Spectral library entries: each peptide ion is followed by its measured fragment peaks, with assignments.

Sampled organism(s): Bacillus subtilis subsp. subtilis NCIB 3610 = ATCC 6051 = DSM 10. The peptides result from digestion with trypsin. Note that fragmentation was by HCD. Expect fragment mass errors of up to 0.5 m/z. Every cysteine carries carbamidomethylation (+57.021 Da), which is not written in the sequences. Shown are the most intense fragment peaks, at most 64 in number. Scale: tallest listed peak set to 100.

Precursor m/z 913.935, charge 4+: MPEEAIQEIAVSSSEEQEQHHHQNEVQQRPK
226.17 13
227.19 25
229.13 14 b2
241.11 15
244.10 69 y2
258.14 32
259.08 15
312.13 13
330.15 30 a3
356.15 36
357.24 45
358.17 22
371.14 21
397.23 14
400.34 21 y3 or b7(2+)
425.20 21
427.19 46
442.15 17
443.13 14
464.93 30
472.18 25
487.10 20 b4
512.28 18
521.28 17
540.16 54 b5-18
542.20 12
556.52 14
558.17 100 b5
643.22 29 a6
653.26 12 b6-18
656.26 34 y5
671.22 79 b6
672.22 14 b6 13C
755.33 19 y6
756.54 14
769.88 13
785.68 12
797.19 19
799.42 30 b7
815.01 23 y20(3+)
871.75 13
881.27 15
896.38 57
898.56 17
909.45 13
910.41 15 b8-18
928.36 69 b8
929.54 42 b8 13C
954.02 13
962.56 14
981.38 16
989.51 16
998.44 14 y8
999.60 15
1017.80 12
1026.58 21 y16(2+)
1027.41 14
1091.47 22 y17(2+)
1112.53 17 b10
1113.68 13 b10 13C
1126.51 27 y9
1135.07 61
1169.27 13
1178.66 92
Match probability: 99%

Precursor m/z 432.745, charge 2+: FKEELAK
204.15 2
207.11 5
211.12 6
212.13 3
213.17 2
218.17 8 y2
231.06 4
233.11 2
235.16 14
240.10 2
241.11 3
252.12 6
255.18 6
259.12 6 b2-17
261.17 3
262.17 2
272.16 5
276.16 5 b2
277.13 2
287.01 2
319.18 5
326.17 3
327.79 100
330.23 4
331.22 6 y3
332.63 10
333.43 2
348.16 4
350.85 9
354.18 4
359.25 12 y6(2+)
361.94 2
365.13 2
367.27 4
367.92 2
369.11 2
372.15 4
376.27 67
383.05 4
389.37 6
397.18 3
398.17 3
403.33 13
405.34 4
415.21 17
416.19 9
424.04 11 parent-18(2+)
425.20 3
443.23 3 y4-17
460.12 5
500.15 4
517.21 46 b4-17
518.28 6 b4-17 13C
528.23 3
571.22 6 y5-18
589.22 35 y5
590.27 7 y5 13C
605.06 2
654.20 32
655.29 6
717.30 17 y6
718.34 5
751.33 8
752.33 4
Match probability: 98%

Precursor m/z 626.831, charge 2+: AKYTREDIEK
200.38 11
240.18 14
241.13 5
258.19 48
259.09 6
276.15 40 y2
320.18 7
333.17 5
345.16 5 b3-18
363.15 11 b3
389.19 43 y3
390.26 5 y3 13C
432.82 25 b7(2+)
475.38 13
488.28 5
489.30 10 b8(2+)
502.29 5
504.20 9 y4
518.51 8
527.35 28 y8(2+)
539.84 10
544.81 5
553.95 32 b9(2+)
562.97 10
574.82 4
582.43 8
591.48 33 y9(2+)
599.23 5
605.06 6
609.28 16
617.78 29 parent-18(2+)
618.41 32
620.19 8 b5
633.21 5 y5
665.16 16
744.18 5
749.33 8 b6
778.28 5
789.32 5 y6
792.36 5
847.33 6 b7-17
864.41 100 b7
865.49 20 b7 13C
872.45 5 y7-18
873.38 4
890.37 24 y7
891.35 8 y7 13C
907.33 18
908.34 6
925.44 11
926.46 4
949.40 7 a8
977.50 45 b8
978.52 13 b8 13C
1035.40 17 y8-18
1036.42 12
1053.49 78 y8
1054.56 36 y8 13C
1078.44 16
1079.46 7
1106.48 81 b9
1107.52 40 b9 13C
1124.49 14
1125.50 7
Match probability: 99%